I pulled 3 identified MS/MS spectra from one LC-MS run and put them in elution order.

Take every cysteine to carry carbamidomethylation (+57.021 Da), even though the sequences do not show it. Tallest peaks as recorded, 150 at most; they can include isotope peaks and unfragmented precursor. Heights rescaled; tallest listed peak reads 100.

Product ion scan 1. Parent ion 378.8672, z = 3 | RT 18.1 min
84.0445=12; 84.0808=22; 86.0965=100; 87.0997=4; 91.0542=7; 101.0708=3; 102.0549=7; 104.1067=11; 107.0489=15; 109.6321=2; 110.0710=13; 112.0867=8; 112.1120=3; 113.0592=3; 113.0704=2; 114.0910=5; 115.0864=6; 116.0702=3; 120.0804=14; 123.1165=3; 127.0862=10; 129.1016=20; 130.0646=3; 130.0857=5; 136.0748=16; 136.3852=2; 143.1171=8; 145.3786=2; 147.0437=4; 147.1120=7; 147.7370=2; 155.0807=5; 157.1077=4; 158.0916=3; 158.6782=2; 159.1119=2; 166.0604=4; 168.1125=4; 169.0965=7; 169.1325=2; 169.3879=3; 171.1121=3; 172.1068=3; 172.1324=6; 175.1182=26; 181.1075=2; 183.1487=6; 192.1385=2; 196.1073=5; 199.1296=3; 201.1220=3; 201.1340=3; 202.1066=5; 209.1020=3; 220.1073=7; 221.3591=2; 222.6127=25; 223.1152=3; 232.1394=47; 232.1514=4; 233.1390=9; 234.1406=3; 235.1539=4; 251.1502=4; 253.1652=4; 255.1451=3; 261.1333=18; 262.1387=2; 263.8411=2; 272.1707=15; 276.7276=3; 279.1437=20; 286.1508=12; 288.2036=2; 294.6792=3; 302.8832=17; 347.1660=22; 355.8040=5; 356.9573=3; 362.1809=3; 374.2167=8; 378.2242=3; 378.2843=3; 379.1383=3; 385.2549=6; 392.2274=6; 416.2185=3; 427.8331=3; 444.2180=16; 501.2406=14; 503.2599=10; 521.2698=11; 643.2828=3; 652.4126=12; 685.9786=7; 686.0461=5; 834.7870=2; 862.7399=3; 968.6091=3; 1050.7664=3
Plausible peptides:
- [Acetyl]-VHIEIGPDGR (prob. 85%)
- something else (prob. 15%)
Mods: acetylation on the N-terminus
Cleavages seen: 8 of 9
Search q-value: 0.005
Residues whose order the peaks leave open: V1-H2
Explained peaks: E-H2O immonium = 84.04, L/I immonium = 86.10, L/I immonium isotope = 87.10, E immonium = 102.05, H immonium = 110.07, R-NH3 immonium = 112.09, a1+ = 114.09, internal GP-CO = 127.09, internal IG-CO = 143.12, internal GP = 155.08, y1-H2O+ = 157.11, y1-NH3+ = 158.09, internal IG = 171.11, y1+ = 175.12, y4++ = 222.61, y4++ isotope = 223.12, y2+ = 232.14, a2+ = 251.15, b2-H2O+ = 261.13, b2-H2O+ isotope = 262.14, b2+ = 279.14, y3+ = 347.17, b3-H2O+ = 374.22, b3+ = 392.23, y4+ = 444.22, y5+ = 501.24, b4-H2O+ = 503.26, b4+ = 521.27

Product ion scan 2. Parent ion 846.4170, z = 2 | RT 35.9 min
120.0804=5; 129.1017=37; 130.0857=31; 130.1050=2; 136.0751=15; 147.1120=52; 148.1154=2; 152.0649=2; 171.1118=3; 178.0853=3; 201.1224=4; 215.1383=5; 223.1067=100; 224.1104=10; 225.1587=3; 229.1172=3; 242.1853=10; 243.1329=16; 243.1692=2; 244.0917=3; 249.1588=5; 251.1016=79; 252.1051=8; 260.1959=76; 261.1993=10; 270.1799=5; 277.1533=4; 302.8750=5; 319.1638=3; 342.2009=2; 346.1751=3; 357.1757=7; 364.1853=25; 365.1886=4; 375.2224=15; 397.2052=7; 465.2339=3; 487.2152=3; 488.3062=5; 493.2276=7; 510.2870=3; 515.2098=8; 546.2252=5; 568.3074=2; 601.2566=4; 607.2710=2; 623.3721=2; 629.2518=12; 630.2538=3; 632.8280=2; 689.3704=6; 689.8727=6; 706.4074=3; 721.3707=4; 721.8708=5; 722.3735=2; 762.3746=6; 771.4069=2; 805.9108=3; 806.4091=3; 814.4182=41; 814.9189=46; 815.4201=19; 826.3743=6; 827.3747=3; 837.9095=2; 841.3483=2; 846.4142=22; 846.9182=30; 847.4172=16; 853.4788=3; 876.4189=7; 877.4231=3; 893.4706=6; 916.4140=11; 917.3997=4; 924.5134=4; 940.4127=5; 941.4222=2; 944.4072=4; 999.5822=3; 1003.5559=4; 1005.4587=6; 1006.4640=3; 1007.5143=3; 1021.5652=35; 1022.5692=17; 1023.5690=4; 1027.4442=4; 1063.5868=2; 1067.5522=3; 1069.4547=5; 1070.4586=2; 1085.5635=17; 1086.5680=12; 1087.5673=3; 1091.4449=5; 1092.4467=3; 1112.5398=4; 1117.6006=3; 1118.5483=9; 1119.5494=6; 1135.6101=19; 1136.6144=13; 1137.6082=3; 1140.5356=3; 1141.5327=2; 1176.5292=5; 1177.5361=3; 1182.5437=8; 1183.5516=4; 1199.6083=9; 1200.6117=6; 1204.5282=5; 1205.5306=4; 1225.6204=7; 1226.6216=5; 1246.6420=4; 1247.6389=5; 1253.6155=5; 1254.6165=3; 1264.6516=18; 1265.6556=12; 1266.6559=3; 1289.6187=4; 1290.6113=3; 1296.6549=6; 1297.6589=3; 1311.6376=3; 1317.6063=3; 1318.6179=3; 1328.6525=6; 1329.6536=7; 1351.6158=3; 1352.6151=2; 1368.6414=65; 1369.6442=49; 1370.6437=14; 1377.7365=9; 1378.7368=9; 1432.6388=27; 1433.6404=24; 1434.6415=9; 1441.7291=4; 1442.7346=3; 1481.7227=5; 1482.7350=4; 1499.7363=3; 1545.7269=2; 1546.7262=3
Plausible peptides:
- SYLENPAFM[Oxidation]LLDLK + a sodium ion in place of a proton (+21.982 Da) (site open) (prob. 90%)
Explained peaks: F immonium = 120.08, y1-H2O+ = 129.10, y1-NH3+ = 130.09, y1-H2O+ isotope = 130.11, Y immonium = 136.08, y1+ = 147.11, y1+ isotope = 148.12, internal LD-CO = 201.12, a2+ = 223.11, a2+ isotope = 224.11, internal LD = 229.12, y2-H2O+ = 242.19, y2-NH3+ = 243.17, internal YL-CO = 249.16, b2+ = 251.10, b2+ isotope = 252.11, y2+ = 260.20, y2+ isotope = 261.20, internal YL = 277.15, internal LLD = 342.20, b3-H2O+ = 346.18, b3+ = 364.19, b3+ isotope = 365.19, y3+ = 375.22, a4+ = 487.22, y4+ = 488.31, b4+ = 515.21, a5+ = 601.26, b5+ = 629.25, b5+ isotope = 630.25, y12-CH4SO++ = 689.37, y12-CH4SO++ isotope = 689.87, y12++ = 721.37, y12++ isotope = 721.87, y12++ 2nd isotope = 722.37, parent-CH4SO++ = 814.42, parent-CH4SO++ isotope = 814.92, parent-CH4SO++ 2nd isotope = 815.42, parent-NH3++ = 837.91, parent++ = 846.41, parent++ isotope = 846.92, parent++ 2nd isotope = 847.42, a8+ = 916.41, b8+ = 944.41, y9-CH4SO+ = 999.58, b9-CH4SO+ = 1027.44, y9+ = 1063.59, b9+ = 1091.44, b9+ isotope = 1092.45, b10-CH4SO+ = 1140.54, b10-CH4SO+ isotope = 1141.53, a10+ = 1176.53, a10+ isotope = 1177.54, b10+ = 1204.53, b10+ isotope = 1205.53, b11-CH4SO+ = 1253.62, b11-CH4SO+ isotope = 1254.62, y11-CH4SO+ = 1264.65, y11-CH4SO+ isotope = 1265.66, y11-CH4SO+ 2nd isotope = 1266.66, a11+ = 1289.62, a11+ isotope = 1290.61, b11+ = 1317.61, b11+ isotope = 1318.62, y11+ = 1328.65, y11+ isotope = 1329.65, b12-CH4SO+ = 1368.64, b12-CH4SO+ isotope = 1369.64, b12-CH4SO+ 2nd isotope = 1370.64, y12-CH4SO+ = 1377.74, y12-CH4SO+ isotope = 1378.74, b12+ = 1432.64, b12+ isotope = 1433.64, b12+ 2nd isotope = 1434.64, y12+ = 1441.73, y12+ isotope = 1442.73, b13-CH4SO+ = 1481.72, b13-CH4SO+ isotope = 1482.74, b13+ = 1545.73, b13+ isotope = 1546.73

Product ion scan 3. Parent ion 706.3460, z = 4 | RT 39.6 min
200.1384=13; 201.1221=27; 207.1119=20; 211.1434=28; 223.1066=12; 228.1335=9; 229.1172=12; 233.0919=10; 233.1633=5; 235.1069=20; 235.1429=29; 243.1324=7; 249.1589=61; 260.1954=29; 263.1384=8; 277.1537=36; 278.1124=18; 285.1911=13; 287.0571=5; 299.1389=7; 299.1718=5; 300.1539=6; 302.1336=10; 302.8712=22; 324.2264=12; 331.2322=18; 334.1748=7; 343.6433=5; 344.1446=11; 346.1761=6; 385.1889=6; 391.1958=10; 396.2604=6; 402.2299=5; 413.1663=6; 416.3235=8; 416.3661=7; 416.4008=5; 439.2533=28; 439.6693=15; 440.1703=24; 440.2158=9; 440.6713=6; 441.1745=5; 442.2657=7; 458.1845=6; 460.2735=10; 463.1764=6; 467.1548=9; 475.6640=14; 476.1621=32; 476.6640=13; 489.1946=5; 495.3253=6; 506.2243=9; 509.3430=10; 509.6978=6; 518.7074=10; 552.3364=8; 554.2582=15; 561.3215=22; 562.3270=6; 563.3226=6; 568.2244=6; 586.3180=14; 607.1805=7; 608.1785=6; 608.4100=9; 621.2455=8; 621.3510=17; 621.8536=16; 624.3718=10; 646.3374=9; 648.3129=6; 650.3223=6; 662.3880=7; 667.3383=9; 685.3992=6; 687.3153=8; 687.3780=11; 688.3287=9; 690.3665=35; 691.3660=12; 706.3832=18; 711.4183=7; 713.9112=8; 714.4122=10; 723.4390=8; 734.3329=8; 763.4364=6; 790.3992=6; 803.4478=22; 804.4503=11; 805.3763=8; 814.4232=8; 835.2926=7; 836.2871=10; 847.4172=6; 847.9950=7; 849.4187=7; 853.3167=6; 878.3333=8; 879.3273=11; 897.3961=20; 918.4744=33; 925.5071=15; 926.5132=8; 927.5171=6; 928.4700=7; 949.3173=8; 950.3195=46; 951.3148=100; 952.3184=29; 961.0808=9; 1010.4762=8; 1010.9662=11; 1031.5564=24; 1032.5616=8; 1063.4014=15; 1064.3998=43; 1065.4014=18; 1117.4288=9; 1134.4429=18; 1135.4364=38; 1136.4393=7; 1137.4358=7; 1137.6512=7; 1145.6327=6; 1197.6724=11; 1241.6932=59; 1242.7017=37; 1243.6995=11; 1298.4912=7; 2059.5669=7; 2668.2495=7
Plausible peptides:
- LYYNLDDIAYVGKPLIDIETEALK with an iron(III) ion in place of three protons (+52.911 Da) (unlocalised) (prob. 90%)
Explained peaks: a2+ = 249.16, y2+ = 260.20, b2+ = 277.15, internal VGK = 285.19, internal DIA = 300.15, internal TEA = 302.13, internal PLI = 324.23, y3+ = 331.23, internal AYV = 334.17, internal YNL = 391.20, internal GKPL = 396.26, y7++ = 402.23, internal PLID = 439.25, b3+ = 440.22, internal YYN = 441.17, y4-H2O+ = 442.27, y4+ = 460.27, internal PLIDI = 552.34, b4+ = 554.26, y5+ = 561.32, y5+ isotope = 562.33, y11++ = 621.35, y11++ isotope = 621.85, b5-NH3+ = 650.32, b5+ = 667.34, y12++ = 685.40, y6+ = 690.37, y6+ isotope = 691.37, y13++ = 713.91, y13++ isotope = 714.41, y14++ = 763.44, y7+ = 803.45, y7+ isotope = 804.45, y22+++ = 849.42, y8+ = 918.47, b17++ = 1010.48, y9+ = 1031.56, y9+ isotope = 1032.56, b8+ = 1063.40, y11+ = 1241.69, y11+ isotope = 1242.70, y11+ 2nd isotope = 1243.70

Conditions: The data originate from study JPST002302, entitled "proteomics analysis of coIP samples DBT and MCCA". Sample origin: Mus musculus. Sample details: genotype: wild type; treatment: anti-DBT antibody pull-down. Protease for the digest: trypsin. Data were collected with HCD fragmentation on Q Exactive.